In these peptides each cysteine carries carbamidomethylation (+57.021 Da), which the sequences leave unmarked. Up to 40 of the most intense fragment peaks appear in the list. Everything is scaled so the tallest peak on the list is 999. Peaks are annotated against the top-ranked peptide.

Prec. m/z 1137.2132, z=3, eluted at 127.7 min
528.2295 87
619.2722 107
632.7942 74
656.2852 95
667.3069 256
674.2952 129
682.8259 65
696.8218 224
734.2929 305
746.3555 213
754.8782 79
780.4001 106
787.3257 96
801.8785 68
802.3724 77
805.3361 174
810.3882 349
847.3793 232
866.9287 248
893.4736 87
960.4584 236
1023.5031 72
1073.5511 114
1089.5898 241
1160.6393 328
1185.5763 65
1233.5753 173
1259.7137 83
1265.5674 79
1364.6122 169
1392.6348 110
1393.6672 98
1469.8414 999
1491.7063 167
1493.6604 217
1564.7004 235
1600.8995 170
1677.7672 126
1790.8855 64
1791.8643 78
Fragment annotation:
ion	m/z
y5+	619.2722
y6+	734.2929
y7+	847.3793
y8+	960.4584
y9+	1073.5511
y10+	1233.5753
y11+	1364.6122
y12+	1493.6604
y13+	1564.7004
y14+	1677.7672
y15+	1790.8855
b11++	632.7942
b12+	1392.6348
b12++	696.8218
b13+	1491.7063
b13++	746.3555
b14++	810.3882
b15++	866.9287
b18++	1023.5031
y11-NH3++	674.2952
b14-NH3++	801.8785
Proposed peptide: PEINTSHLDEQQVQLLAEMCILIDENDNK
How sure: 0.99
Mods: only the fixed ones
Monoisotopic mass: 3408.6177 Da
Precursor mass error: +0.0 ppm
Share of listed intensity explained: 53%
Backbone bonds with an ion: 14 of 28
Termini: one end was not made by the enzyme
Residues the ladder does not order: P1-Q11, E25-K29

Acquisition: Species sampled: Cricetulus griseus. Sample conditions: strain: CHO-K1 (monoclonal antibody producing); material: cells; medium: SFM-II; treatment: 37 °C (no shift). The proteins had been digested by trypsin. The mass spectrometer used was Orbitrap Eclipse, with HCD as the fragmentation method.